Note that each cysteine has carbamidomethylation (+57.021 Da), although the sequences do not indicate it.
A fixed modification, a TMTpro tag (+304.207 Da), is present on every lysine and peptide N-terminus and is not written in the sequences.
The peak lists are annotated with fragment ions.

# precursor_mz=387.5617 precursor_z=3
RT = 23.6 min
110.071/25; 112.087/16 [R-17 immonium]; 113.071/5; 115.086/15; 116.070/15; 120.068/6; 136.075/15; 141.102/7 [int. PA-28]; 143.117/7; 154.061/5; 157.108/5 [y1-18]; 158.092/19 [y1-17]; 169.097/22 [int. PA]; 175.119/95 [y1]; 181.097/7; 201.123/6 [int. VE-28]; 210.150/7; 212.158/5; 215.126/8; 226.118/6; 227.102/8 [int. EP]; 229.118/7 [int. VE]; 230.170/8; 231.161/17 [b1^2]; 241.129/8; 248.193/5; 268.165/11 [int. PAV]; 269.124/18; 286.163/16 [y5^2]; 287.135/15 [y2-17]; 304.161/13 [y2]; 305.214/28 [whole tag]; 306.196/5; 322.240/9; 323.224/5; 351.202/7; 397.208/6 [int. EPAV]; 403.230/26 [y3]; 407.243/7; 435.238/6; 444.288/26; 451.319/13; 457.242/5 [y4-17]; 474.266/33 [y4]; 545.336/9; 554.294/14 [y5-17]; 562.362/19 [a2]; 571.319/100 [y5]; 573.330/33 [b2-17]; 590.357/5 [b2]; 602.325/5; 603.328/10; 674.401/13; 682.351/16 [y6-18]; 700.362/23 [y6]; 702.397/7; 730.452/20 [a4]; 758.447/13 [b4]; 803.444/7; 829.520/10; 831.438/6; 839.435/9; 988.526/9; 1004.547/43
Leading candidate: REPAVER - very strong, 99%
Modifications: only the fixed ones
Bond coverage: 6 of 6
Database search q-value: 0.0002
From protein: Non-SMC condensin I complex, subunit G (Ncapg, E9PWG6)
Protein positions: 61-67
Organism: Mus musculus
Order not shown by the fragments: none

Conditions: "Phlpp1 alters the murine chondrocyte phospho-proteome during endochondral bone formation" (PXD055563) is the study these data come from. The biological source of the sample is Mus musculus. Protease used: trypsin. Tandem mass spectra were obtained on Orbitrap Fusion Lumos.